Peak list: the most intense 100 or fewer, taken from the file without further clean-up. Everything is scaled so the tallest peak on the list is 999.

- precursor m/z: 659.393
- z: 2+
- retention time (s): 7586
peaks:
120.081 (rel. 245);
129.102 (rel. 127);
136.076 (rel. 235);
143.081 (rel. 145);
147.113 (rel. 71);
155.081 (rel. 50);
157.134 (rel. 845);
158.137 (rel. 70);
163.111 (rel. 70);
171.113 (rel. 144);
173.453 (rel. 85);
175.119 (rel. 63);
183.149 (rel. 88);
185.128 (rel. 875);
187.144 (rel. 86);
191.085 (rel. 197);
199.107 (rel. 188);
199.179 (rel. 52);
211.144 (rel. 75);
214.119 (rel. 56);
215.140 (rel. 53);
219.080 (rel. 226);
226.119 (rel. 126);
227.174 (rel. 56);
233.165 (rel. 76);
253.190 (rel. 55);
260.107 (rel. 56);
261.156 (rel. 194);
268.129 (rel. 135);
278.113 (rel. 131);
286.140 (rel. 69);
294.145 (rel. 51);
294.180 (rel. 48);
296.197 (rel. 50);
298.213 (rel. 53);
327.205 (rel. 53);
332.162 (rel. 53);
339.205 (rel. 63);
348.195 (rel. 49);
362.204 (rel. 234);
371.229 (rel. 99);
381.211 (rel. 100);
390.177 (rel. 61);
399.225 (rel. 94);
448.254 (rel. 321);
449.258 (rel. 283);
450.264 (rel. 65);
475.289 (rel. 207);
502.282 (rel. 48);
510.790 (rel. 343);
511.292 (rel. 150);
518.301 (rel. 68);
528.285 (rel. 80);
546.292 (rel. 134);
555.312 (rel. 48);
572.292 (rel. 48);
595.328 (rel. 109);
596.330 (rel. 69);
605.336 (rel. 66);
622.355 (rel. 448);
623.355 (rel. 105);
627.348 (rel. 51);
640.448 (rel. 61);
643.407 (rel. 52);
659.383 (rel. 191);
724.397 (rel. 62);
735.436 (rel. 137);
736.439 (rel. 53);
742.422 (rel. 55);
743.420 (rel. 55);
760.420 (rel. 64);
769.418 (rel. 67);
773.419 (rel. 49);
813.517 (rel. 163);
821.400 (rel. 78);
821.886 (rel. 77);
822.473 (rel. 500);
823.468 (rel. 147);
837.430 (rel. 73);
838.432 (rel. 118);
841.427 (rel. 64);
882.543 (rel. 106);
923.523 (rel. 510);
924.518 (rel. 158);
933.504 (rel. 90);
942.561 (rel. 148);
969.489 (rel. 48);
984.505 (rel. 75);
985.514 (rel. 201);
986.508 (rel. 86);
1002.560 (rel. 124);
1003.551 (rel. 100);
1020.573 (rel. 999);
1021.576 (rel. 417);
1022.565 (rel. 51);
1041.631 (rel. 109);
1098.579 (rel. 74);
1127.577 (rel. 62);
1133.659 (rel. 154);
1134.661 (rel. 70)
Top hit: AILPTSIFLTNK (99%)
Elemental formula: C62H104N14O17 | Theoretical neutral mass: 1316.7704 Da | Residues the ladder does not order: A1-I2
What each peak is: 1020.57 y9 | 185.13 b2 | 157.13 a2 | 923.52 y8 | 822.47 y7 | 622.36 y5 | 1021.58 y9 M+1 | 510.79 y9^2+ | 120.08 Imm-F | 362.20 y3 | 475.29 y4 | 261.16 y2 | 199.11 int PT | 924.52 y8 M+1 | 1133.66 y10 | 511.29 y9^2+ M+1 | 171.11 int PT-CO | 735.44 y6 | 268.13 int PTS-H2O | 546.29 int PTSIF | 129.10 y1-H2O | 1002.56 y9-H2O | 623.36 y5 M+1 | 1003.55 y9-NH3 | 399.23 int LPTS | 183.15 int LP-CO | 187.14 int LT-CO | 211.14 int LP | 147.11 y1 | 1134.66 y10 M+1 | 158.14 a2 M+1 | 286.14 int PTS | 605.34 y5-NH3 | 227.17 int IL | 215.14 int LT | 298.21 b3 | 736.44 y6 M+1 | 199.18 int IL-CO | 348.20 int SIF | 502.28 y9-NH3^2+

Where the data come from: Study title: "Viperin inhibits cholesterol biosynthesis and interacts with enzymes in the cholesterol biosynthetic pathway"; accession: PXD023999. The sample is from Homo sapiens. The peptides come from proteins digested with trypsin. Which instrument and fragmentation? Orbitrap Fusion and HCD.